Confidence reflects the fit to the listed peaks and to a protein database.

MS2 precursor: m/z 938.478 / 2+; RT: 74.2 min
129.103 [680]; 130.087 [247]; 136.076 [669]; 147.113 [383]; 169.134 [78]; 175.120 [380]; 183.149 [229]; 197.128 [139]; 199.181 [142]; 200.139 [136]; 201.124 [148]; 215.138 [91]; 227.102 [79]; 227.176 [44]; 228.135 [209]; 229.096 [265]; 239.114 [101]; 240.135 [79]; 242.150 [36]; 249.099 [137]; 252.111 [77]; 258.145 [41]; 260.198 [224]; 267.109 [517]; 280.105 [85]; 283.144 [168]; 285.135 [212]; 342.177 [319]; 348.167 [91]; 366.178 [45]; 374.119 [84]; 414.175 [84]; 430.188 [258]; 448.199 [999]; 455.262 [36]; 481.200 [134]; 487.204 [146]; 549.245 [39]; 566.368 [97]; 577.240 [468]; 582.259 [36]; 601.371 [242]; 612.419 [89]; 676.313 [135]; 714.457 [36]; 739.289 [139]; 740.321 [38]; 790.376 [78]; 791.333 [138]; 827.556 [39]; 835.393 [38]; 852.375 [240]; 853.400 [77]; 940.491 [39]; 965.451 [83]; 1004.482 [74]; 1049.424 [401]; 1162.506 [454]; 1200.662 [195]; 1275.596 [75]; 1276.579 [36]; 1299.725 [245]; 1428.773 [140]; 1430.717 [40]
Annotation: 448.199 b_3; 129.103 y_1-H2O; 136.076 imm Y; 267.109 HE internal; 577.240 b_4; 1162.506 b_9; 1049.424 b_8; 147.113 y_1; 342.177 INN internal; 229.096 NN internal; 430.188 b_3-H2O; 130.087 y_1-NH3; 1299.725 y_11; 601.371 y_5; 260.198 y_2; 285.135 FH internal; 228.135 IN internal; 1200.662 y_10; 283.144 a_2; 487.204 DEEL internal; 199.181 LI-CO internal; 1428.773 y_12; 791.333 b_6; 249.099 HE-H2O internal; 200.139 IN-CO internal; 676.313 b_5; 239.114 HE-CO internal; 348.167 HEV-H2O internal; 374.119 DEE internal; 1275.596 b_10; 366.178 HEV internal; 227.176 LI internal; 549.245 a_4; 714.457 y_6; 455.262 LINN internal
Proposed sequence: YFHEVDEELINNLIK, 99%
PTMs: none
Chemical formula: C86H130N20O27
Matched intensity: 75%
Bond coverage: 9 of 14
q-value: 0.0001
Residues the ladder does not order: Y1-H3, N11-L13

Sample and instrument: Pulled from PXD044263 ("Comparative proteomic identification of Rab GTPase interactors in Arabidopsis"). Taxonomy: Arabidopsis thaliana. Recorded for this sample: strain: Col-0; material: roots; treatment: naphthyl acetic acid; dose: 5 µM; time: 3 days after treatment (17 days growth); medium: 0.3x Murashige and Skoog, 1% sucrose, liquid; extract: anti-GFP co-immunoprecipitation of crosslinked microsomes. The digest was prepared with trypsin. Instrument for these spectra: Q Exactive.